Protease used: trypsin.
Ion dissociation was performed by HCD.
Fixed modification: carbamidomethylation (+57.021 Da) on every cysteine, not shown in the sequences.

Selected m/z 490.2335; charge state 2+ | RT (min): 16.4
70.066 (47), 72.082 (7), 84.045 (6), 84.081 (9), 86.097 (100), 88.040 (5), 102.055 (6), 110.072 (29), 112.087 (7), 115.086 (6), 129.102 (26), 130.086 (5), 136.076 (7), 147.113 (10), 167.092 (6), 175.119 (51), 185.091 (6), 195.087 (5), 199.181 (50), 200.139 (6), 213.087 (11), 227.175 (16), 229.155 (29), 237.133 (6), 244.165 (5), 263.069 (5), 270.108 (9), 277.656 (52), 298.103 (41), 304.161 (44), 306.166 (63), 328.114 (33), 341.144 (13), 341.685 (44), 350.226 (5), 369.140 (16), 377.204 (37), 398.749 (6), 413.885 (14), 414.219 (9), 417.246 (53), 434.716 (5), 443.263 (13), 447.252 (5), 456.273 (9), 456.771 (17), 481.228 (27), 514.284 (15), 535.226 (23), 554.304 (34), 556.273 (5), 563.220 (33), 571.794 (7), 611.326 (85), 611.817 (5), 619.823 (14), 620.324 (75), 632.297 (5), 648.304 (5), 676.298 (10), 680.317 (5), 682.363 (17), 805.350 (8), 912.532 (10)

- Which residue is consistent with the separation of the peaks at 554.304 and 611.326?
  Here the gap is 57.022, a match for glycine (G) with its residue mass of 57.021.

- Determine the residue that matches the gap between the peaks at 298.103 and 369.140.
  A difference of 71.037 is observed; it matches alanine (A), residue mass 71.037.

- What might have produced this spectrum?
  (pyro)-QDAAGHIER [99%]

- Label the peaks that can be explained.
  175.12: y1+, 304.16: y2+, 417.25: y3+, 554.30: y4+, 277.66: y4++, 611.33: y5+, 306.17: y5++, 682.36: y6+, 341.69: y6++, 377.20: y7++, 434.72: y8++, 298.10: b3+, 369.14: b4+, 563.22: b6+, 676.30: b7+, 805.35: b8+, 84.05: a1+, 270.11: a3+, 341.14: a4+, 535.23: a6+, 481.23: parent-H2O++, 167.09: internal GH-CO, 195.09: internal GH, 86.10: imm(L/I), 88.04: imm(D), 102.06: imm(E), 110.07: imm(H), 112.09: imm(R-NH3)

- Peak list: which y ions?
  y1, y2, y3, y4, y5, y6, y7 and y8.